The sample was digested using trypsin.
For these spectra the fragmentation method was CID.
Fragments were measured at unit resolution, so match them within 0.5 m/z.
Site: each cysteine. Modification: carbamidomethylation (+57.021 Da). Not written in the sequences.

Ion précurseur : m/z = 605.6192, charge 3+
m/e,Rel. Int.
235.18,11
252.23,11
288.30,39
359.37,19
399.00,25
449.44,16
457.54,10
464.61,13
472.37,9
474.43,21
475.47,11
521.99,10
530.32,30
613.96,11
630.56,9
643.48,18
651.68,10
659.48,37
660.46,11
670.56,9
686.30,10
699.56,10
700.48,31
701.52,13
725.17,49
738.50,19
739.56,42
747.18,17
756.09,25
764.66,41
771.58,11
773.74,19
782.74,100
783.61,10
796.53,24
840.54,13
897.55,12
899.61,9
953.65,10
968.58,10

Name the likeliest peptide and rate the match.
NHDFEGFATHELEIR (99%)

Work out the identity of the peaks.
235.18 b2-NH3 | 252.23 b2 | 288.30 y2 | 399.00 y6^2+ | 449.44 y7^2+ | 530.32 y4 | 643.48 b11^2+ or b5 | 651.68 y11^2+ | 659.48 y5 | 660.46 y5 iso1 | 725.17 y12^2+ | 764.66 b13^2+ | 782.74 y13^2+ | 796.53 y6 | 897.55 y7 | 968.58 y8